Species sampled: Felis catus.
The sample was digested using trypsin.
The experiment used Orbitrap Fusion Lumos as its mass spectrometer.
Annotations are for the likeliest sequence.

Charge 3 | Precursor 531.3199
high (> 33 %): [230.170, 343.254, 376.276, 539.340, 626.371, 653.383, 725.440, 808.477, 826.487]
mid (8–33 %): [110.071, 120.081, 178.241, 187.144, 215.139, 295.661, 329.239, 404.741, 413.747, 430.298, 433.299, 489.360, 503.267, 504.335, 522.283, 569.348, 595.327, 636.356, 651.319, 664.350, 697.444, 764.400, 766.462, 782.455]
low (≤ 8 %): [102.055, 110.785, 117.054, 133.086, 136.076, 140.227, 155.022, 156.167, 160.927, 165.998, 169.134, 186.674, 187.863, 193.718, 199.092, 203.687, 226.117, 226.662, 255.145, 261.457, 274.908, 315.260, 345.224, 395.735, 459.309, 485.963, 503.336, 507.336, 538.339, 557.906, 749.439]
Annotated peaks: 102.06 immonium E | 136.08 immonium Y | 187.14 int. TI-CO | 215.14 int. TI | 230.17 tag ion | 315.26 a1 | 343.25 b1 | 376.28 y1 | 539.34 y2 | 569.35 b3 | 626.37 b4 | 636.36 y3-NH3 | 653.38 y3 | 697.44 a5 | 725.44 b5 | 749.44 y4-NH3 | 766.46 y4 | 808.48 b6-H2O | 826.49 b6
Plausible peptides:
1. [+229.1629]-LPEGVTINYK[+229.1629]: almost certain
PTMs: a TMT 6/10/11-plex tag on the N-terminus and a TMT 6/10/11-plex tag on K10; Precursor mass error: -0.5 ppm; Intensity explained: 62%; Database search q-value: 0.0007; From protein: Integrin beta (ITGB1, A0ABI7ZPC2); Residues: 389-398; Order not shown by the fragments: P2-E3